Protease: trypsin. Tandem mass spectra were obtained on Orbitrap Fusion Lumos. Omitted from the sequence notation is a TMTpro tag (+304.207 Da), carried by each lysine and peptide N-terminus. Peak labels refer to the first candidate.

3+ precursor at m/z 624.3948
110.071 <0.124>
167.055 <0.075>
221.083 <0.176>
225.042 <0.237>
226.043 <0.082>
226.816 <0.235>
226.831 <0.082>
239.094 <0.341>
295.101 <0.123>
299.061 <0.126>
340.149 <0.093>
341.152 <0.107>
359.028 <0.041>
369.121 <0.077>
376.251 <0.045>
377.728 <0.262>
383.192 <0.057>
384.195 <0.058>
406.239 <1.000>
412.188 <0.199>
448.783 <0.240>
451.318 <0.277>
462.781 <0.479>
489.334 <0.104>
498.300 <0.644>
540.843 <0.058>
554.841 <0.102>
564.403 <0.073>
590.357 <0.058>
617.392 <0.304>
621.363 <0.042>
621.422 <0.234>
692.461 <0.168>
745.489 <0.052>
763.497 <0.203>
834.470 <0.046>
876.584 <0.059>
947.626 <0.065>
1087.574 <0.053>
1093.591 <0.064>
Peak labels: y1 +K 451.32 | y2 +I 564.40 | y3 +G 621.42 | y4 +A 692.46 | y5 +A 763.50 | y6 +I 876.58 | y7 +A 947.63 | b1 +A 376.25 | b2 +I 489.33 | b3 +Q 617.39 | b4^2 +H 377.73 | b5^2 +G 406.24 | b6^2 +L 462.78 | b7^2 +A 498.30 | b8^2 +I 554.84 | b9^2 +A 590.36 | imm H 110.07
Matches:
1. AIQHGLAIAAGIK (prob. 99%)
Modifications: only the fixed ones | Mass error: -1.3 ppm | Matched intensity: 61% | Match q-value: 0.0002 | Neutral mass: 1870.163 Da | Residues the ladder does not order: none